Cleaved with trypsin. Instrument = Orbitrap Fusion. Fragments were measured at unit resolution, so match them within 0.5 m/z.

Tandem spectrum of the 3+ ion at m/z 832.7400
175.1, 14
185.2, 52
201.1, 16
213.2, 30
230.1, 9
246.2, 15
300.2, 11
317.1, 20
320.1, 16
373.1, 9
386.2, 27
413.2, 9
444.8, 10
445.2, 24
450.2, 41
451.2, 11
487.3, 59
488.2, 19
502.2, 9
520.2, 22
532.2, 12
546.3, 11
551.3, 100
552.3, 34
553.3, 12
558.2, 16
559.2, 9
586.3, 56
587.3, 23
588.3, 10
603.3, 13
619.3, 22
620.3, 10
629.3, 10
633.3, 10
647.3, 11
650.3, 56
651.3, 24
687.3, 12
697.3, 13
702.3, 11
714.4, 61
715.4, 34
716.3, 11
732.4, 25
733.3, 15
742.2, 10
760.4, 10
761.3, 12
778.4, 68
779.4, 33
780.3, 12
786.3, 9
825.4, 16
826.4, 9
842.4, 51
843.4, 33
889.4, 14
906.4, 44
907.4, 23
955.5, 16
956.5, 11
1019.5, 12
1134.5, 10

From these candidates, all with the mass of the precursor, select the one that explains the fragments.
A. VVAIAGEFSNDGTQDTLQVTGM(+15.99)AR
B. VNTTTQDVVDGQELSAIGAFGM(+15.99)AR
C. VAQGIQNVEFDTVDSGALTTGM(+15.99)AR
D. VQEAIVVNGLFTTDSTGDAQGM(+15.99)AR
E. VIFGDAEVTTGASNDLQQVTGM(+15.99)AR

VIFGDAEVTTGASNDLQQVTGM(+15.99)AR, candidate E.

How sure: 99%
Interpreted peaks: y1 (175.1); y2 (246.2); y4 (450.2); y5 (551.3); y6 (650.3); y7 (778.4); y8 (906.4); y9 (1019.5); y10 (1134.5); b2 (213.2); b5 (532.2); b6 (603.3); y6-NH3 (633.3); y7-H2O (760.4); y7-NH3 (761.3); y8-NH3 (889.4); b7-H2O (714.4); a2 (185.2); b7 or y14^2 (732.4); y4+i (451.2); y5+i (552.3); y6+i (651.3); b7-H2O+i (715.4); y7+i (779.4); y8+i (907.4)